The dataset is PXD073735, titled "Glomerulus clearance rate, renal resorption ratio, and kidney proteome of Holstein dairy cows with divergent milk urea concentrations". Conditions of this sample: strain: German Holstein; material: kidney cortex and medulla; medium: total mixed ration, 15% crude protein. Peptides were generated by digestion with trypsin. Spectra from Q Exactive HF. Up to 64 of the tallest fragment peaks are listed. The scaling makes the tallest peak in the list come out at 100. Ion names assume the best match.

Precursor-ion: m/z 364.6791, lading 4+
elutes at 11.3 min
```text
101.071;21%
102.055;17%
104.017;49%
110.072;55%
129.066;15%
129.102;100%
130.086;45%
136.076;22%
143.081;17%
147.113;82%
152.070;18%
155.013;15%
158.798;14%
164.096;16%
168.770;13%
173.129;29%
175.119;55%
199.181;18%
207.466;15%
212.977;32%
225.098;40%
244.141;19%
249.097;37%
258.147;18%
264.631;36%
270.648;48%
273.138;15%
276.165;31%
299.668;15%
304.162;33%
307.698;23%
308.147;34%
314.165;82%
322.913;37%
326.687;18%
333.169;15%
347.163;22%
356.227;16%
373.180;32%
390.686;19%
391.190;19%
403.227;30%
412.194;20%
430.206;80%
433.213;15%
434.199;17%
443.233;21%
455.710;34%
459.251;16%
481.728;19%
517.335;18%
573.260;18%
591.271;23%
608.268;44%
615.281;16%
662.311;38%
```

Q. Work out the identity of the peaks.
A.
y1: 175.119
y2: 304.162
y5: 591.271
y6: 662.311
b2: 244.141
b3: 373.180
b4: 430.206
b8++: 433.213
y5-H2O: 573.260
y8-NH3++: 455.710
b4-H2O: 412.194
imm Q: 101.071
imm E: 102.055
imm H: 110.072

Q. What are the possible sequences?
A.
1) RSEGVQHATGEER (0.99)

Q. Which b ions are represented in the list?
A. b2, b3, b4 and b8.

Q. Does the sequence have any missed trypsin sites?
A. 1 missed, following R1.

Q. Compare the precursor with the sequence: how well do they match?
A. +0.7 ppm, based on a calculated m/z of 364.6788.